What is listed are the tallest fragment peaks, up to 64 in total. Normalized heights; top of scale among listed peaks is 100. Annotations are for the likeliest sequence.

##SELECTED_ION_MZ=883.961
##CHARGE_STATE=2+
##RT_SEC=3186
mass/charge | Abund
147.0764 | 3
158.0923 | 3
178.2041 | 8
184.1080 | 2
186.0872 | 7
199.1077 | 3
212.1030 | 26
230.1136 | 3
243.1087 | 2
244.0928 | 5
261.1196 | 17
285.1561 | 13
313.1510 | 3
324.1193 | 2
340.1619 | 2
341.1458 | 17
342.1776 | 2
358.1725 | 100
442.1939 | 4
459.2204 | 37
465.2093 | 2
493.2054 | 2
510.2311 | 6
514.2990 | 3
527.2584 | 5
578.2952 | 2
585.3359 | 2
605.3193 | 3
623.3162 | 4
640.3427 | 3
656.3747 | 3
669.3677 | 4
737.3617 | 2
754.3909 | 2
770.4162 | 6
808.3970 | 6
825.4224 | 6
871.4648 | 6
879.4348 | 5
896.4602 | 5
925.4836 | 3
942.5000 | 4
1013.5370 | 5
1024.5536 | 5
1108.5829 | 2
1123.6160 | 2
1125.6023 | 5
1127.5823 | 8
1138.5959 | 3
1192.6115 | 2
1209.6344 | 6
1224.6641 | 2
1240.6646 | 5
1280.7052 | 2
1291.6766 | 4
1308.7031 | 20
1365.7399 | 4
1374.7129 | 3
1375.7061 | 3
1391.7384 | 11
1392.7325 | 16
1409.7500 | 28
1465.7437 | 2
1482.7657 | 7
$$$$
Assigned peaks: {"147.0764": "y(1)", "261.1196": "y(2)", "358.1725": "y(3)", "459.2204": "y(4)", "871.4648": "y(8)", "942.5000": "y(9)", "1013.5370": "y(10)", "1127.5823": "y(11)", "1240.6646": "y(12)", "1482.7657": "y(15)", "186.0872": "b(2)", "285.1561": "b(3)", "342.1776": "b(4)", "527.2584": "b(6)", "640.3427": "b(7)", "754.3909": "b(8)", "825.4224": "b(9)", "896.4602": "b(10)", "1024.5536": "b(11)", "1138.5959": "b(12)", "1209.6344": "b(13)", "605.3193": "b(13)^2+", "1308.7031": "b(14)", "1409.7500": "b(15)", "243.1087": "y(2)-H2O", "244.0928": "y(2)-NH3", "340.1619": "y(3)-H2O", "341.1458": "y(3)-NH3", "442.1939": "y(4)-NH3", "1465.7437": "y(15)-NH3", "510.2311": "b(6)-NH3", "623.3162": "b(7)-NH3", "737.3617": "b(8)-NH3", "808.3970": "b(9)-NH3", "879.4348": "b(10)-NH3", "1192.6115": "b(13)-NH3", "1291.6766": "b(14)-NH3", "1391.7384": "b(15)-H2O", "1392.7325": "b(15)-NH3", "158.0923": "a(2)", "1280.7052": "a(14)", "184.1080": "PN-CO internal", "199.1077": "TP internal", "212.1030": "PN internal", "313.1510": "TPN internal"}
Plausible peptides:
#1 NAVGNALNAAKNAVTPNQ	0.99
Modified residues: none
Elemental formula: C73H123N25O26
Explained intensity: 87%
Protein: Uncharacterized protein (LOC112290713, A9S6V7)
Position in protein: 122-139
Species: Physcomitrium patens
Order not shown by the fragments: N1-A2, N5-A6

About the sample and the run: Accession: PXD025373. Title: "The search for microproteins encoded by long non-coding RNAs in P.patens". Organism: Physcomitrium patens. Experimental condition: material: gametophore; extract: endogenous peptides. No protease step here; the peptides were measured undigested. The measurements used Q Exactive HF as the mass spectrometer and HCD for fragmentation.